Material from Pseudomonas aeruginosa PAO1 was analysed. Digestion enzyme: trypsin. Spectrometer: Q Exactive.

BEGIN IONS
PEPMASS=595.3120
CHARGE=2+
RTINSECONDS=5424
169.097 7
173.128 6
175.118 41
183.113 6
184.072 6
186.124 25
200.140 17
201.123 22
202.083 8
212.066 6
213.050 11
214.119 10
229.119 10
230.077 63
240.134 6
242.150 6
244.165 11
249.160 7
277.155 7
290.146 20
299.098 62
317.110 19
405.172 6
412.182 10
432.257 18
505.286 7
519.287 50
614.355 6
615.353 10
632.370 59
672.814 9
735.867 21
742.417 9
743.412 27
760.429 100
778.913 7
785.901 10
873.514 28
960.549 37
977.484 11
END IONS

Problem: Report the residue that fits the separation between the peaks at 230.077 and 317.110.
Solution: Subtraction gives 87.033, which matches the residue mass of serine (S) (87.032).

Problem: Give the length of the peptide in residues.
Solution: Its length is 11 residues.

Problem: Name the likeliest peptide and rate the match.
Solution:
1) NDSIQLSGLSR (confident)

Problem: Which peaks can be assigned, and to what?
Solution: 173.13 [internal-SI-CO] | 175.12 [y1] | 183.11 [internal-SI-H2O] | 201.12 [internal-SI] | 202.08 [a2] | 212.07 [b2-H2O] | 213.05 [b2-NH3] | 230.08 [b2] | 242.15 [internal-IQ] | 299.10 [b3-H2O] | 317.11 [b3] | 412.18 [b4-H2O] | 432.26 [y4] | 519.29 [y5] | 614.36 [y6-H2O] | 632.37 [y6] | 742.42 [y7-H2O] | 760.43 [y7] | 873.51 [y8] | 960.55 [y9]

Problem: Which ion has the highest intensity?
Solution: The peak at m/z 760.429 is assigned to y7, which represents the last 7 residues (QLSGLSR), charge 1+.

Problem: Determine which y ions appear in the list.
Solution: y1, y4, y5, y6, y7, y8 and y9.

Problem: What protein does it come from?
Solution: Type IV pilus assembly ATPase PilB (pilB, P22608), residues 2 to 12.